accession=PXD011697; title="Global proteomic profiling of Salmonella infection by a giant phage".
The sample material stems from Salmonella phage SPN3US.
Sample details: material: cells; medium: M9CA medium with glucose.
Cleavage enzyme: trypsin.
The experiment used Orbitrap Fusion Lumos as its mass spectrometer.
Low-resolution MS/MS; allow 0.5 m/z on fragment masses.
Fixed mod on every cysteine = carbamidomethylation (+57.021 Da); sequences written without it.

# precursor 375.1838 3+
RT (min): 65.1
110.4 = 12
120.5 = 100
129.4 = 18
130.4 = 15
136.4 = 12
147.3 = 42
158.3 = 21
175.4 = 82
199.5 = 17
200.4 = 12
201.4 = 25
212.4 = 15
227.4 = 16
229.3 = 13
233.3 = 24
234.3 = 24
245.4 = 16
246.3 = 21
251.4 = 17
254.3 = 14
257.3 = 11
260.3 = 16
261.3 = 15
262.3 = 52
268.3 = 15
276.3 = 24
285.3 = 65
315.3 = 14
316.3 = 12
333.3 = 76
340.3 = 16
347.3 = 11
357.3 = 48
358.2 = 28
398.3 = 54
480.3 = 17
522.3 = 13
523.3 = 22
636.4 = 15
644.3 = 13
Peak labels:
* 175.4 = y1
* 276.3 = y2
* 333.3 = y3
* 285.3 = b2
* 398.3 = b3
* 644.3 = b5
* 315.3 = y3-H2O
* 257.3 = a2
* 120.5 = immonium F
What it could be:
#1 FHLMDFGTR (prob. 99%)
Modified residues: none
Elemental formula: C51H74N14O13S
Matched intensity: 42%
Bonds covered: 6 of 8
Stretches of unproven order: F1-H2, M4-D5